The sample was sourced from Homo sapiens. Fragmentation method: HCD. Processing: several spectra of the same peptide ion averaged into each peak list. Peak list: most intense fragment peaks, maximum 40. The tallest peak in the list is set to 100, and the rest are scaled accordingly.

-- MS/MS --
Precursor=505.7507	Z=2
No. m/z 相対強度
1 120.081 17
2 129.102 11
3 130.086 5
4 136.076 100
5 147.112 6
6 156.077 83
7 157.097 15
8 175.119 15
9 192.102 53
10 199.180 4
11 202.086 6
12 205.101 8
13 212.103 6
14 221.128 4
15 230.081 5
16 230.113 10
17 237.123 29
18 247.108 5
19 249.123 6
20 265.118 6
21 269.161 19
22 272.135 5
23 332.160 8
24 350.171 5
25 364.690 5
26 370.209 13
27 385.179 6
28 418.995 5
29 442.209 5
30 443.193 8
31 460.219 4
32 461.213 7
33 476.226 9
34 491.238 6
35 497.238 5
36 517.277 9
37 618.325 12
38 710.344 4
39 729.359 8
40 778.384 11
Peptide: YTQTFTLH 99%
Molecular formula: C47H67N11O14
Theoretical neutral mass: 1009.4869 Da
From protein: p53 apoptosis effector related to PMP-22 (PERP, Q96FX8)
Species: Homo sapiens
Order not shown by the fragments: Y1-T2
Ion assignments: 120.081 imm. F, 136.076 imm. Y, 156.077 y1, 212.103 int TQ-H2O, 221.128 int TF-CO, 230.113 int TQ, 237.123 a2, 247.108 b2-H2O, 249.123 int TF, 265.118 b2, 269.161 y2, 332.160 int TFT-H2O, 350.171 int TFT, 364.690 y6-H2O^2+, 370.209 y3, 497.238 prec-NH3^2+, 517.277 y4, 618.325 y5, 729.359 y6-NH3